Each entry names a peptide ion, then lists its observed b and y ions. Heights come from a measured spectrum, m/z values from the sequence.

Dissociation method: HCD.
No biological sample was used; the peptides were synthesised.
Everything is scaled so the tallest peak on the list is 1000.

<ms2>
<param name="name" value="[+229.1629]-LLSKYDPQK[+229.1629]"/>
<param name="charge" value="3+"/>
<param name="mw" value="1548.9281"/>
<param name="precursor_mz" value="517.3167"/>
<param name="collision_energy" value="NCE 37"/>
<mzs>301.197 343.254 358.711 376.276 417.768 456.338 475.281 504.334 543.370 601.387 671.465 716.414 834.529 949.556</mzs>
<intensities>700 210 50 900 110 290 430 460 330 1000 310 120 50 220</intensities>
<assignment>"y3²⁺" "b1" "y4²⁺" "y1" "b5²⁺" "b2" "b6²⁺" "y2" "b3" "y3" "b4" "y4" "b5" "b6"</assignment>
</ms2>

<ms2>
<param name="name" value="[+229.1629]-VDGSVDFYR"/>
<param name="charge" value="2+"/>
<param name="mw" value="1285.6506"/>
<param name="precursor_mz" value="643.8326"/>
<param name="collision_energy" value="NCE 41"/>
<mzs>175.119 329.239 338.182 444.266 485.251 501.287 588.319 600.278 687.387 802.414 843.400 949.483 958.427</mzs>
<intensities>610 180 40 360 790 50 280 50 100 1000 500 130 150</intensities>
<assignment>"y1" "b1" "y2" "b2" "y3" "b3" "b4" "y4" "b5" "b6" "y7" "b7" "y8"</assignment>
</ms2>

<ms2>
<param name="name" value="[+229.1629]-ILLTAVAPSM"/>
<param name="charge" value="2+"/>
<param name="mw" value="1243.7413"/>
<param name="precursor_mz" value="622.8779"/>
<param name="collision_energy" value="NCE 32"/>
<mzs>150.058 237.090 334.143 343.254 405.180 456.338 504.249 569.422 670.470 741.507 840.576 911.613</mzs>
<intensities>40 180 830 60 120 100 20 160 260 780 850 1000</intensities>
<assignment>"y1" "y2" "y3" "b1" "y4" "b2" "y5" "b3" "b4" "b5" "b6" "b7"</assignment>
</ms2>

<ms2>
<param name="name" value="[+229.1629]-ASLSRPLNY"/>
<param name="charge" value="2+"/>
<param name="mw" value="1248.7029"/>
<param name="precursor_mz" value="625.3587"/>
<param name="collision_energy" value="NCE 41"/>
<mzs>182.081 296.124 301.207 372.732 388.239 409.208 421.258 477.800 501.323 506.261 534.822 588.355 662.362 744.457 749.394 841.509 862.478 949.510</mzs>
<intensities>119 254 373 254 763 68 51 68 1000 288 119 559 51 34 119 34 102 237</intensities>
<assignment>"y1" "y2" "b1" "b5²⁺" "b2" "y3" "b6²⁺" "b7²⁺" "b3" "y4" "b8²⁺" "b4" "y5" "b5" "y6" "b6" "y7" "y8"</assignment>
</ms2>

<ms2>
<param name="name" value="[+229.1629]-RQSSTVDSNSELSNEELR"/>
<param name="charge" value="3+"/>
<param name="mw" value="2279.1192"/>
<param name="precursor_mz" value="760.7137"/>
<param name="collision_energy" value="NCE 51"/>
<mzs>175.119 193.639 257.669 288.203 301.185 344.701 386.271 395.224 417.246 444.759 502.272 514.330 545.788 546.288 601.362 602.810 646.326 660.331 688.394 710.847 747.363 789.442 860.447 888.510 989.490 1003.537 1076.522</mzs>
<intensities>1000 140 40 780 90 110 350 240 200 130 730 30 80 150 30 120 30 60 60 30 190 90 110 30 40 170 20</intensities>
<assignment>"y1" "b1²⁺" "b2²⁺" "y2" "b3²⁺" "b4²⁺" "b1" "b5²⁺" "y3" "b6²⁺" "b7²⁺" "b2" "b8²⁺" "y4" "b3" "b9²⁺" "b10²⁺" "y5" "b4" "b11²⁺" "y6" "b5" "y7" "b6" "y8" "b7" "y9"</assignment>
</ms2>

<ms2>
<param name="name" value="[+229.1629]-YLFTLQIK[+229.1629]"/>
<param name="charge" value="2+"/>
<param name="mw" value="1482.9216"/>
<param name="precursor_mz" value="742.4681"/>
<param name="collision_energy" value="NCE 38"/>
<mzs>376.276 393.234 489.360 506.318 617.418 653.386 730.502 754.434 831.550 867.518 978.619 995.576 1091.703 1108.660</mzs>
<intensities>910 1000 510 680 460 420 280 440 270 210 230 350 220 100</intensities>
<assignment>"y1" "b1" "y2" "b2" "y3" "b3" "y4" "b4" "y5" "b5" "y6" "b6" "y7" "b7"</assignment>
</ms2>

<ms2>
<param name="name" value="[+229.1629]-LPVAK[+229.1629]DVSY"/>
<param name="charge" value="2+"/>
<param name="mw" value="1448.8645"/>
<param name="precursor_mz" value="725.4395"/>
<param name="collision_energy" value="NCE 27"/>
<mzs>343.254 440.307 484.339 539.375 541.852 554.316 591.387 610.413 634.903 840.466 911.504 1010.572 1107.625</mzs>
<intensities>1000 10 60 50 670 160 320 30 240 40 70 20 990</intensities>
<assignment>"b1" "b2" "b5²⁺" "b3" "b6²⁺" "y8²⁺" "b7²⁺" "b4" "b8²⁺" "y5" "y6" "y7" "y8"</assignment>
</ms2>

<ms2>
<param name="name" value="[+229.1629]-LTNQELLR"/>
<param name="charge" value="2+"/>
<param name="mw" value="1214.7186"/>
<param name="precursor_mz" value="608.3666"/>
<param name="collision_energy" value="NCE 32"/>
<mzs>175.119 343.254 401.287 444.302 530.330 558.345 658.388 686.403 772.431 815.446 873.479 928.530 1041.614</mzs>
<intensities>890 420 380 130 40 150 110 290 140 1000 580 710 430</intensities>
<assignment>"y1" "b1" "y3" "b2" "y4" "b3" "y5" "b4" "y6" "b5" "y7" "b6" "b7"</assignment>
</ms2>

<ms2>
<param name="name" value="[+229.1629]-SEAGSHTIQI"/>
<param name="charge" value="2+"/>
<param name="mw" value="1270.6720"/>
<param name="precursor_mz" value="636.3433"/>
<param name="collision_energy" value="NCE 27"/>
<mzs>260.160 373.245 399.701 446.245 450.225 474.292 506.767 570.796 574.303 611.351 661.335 798.394 899.442 1012.526</mzs>
<intensities>200 50 100 20 520 20 390 1000 20 10 40 90 110 170</intensities>
<assignment>"y2" "y3" "b6²⁺" "b2" "b7²⁺" "y4" "b8²⁺" "b9²⁺" "b4" "y5" "b5" "b6" "b7" "b8"</assignment>
</ms2>